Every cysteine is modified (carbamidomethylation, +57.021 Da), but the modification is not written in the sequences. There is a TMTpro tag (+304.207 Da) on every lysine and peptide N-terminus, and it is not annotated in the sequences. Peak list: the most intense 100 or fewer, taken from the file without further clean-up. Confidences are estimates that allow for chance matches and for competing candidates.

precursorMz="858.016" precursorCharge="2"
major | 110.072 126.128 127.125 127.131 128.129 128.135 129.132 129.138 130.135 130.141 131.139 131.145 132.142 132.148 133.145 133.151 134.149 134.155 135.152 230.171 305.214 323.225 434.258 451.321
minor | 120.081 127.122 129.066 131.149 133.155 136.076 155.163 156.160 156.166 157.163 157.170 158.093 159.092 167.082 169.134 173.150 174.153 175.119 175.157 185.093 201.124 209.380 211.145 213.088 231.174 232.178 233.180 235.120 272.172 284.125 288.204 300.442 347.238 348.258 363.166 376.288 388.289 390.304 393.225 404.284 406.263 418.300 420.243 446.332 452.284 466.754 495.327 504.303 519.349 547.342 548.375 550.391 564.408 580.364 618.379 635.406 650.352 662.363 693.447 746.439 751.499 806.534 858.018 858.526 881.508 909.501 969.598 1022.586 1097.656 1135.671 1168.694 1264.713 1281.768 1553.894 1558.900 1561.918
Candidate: EIAQYLLEK (99%)
Mods: only the fixed ones | Chemical formula: C67[13C]14H133N13[15N]4O22 | Theoretical neutral mass: 1714.0162 Da | Explained intensity: 86% | Protein: Protein fem-1 homolog C (FEM1C, Q96JP0) | Taxon: Homo sapiens | Observed mass: 1714.017 Da | Order not shown by the fragments: none
What each peak is: 126.128 is reporter; 127.122 is reporter; 127.125 is reporter; 127.131 is reporter; 128.129 is reporter; 128.135 is reporter; 129.132 is reporter; 129.138 is reporter; 130.135 is reporter; 130.141 is reporter; 131.139 is reporter; 131.145 is reporter; 131.149 is reporter; 132.142 is reporter; 132.148 is reporter; 133.145 is reporter; 133.151 is reporter; 133.155 is reporter; 134.149 is reporter; 134.155 is reporter; 135.152 is reporter; 136.076 is Imm-Y; 305.214 is intact tag; 363.166 is int(AQY); 406.263 is a_1; 434.258 is b_1; 451.321 is y_1; 519.349 is a_2; 547.342 is b_2; 580.364 is y_2; 618.379 is b_3; 693.447 is y_3; 746.439 is b_4; 806.534 is y_4; 858.018 is parent^2; 858.526 is parent^2 iso1; 881.508 is a_5; 909.501 is b_5; 969.598 is y_5; 1022.586 is b_6; 1097.656 is y_6; 1135.671 is b_7; 1168.694 is y_7; 1264.713 is b_8; 1281.768 is y_8

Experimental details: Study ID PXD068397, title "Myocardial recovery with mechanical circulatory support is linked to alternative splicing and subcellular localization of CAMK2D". Species of origin: Homo sapiens. Enzymatic digestion was performed using trypsin. Spectrometer: Q Exactive HF-X. Fragment m/z values are singly charged equivalents where a charge could be assigned, and as recorded otherwise.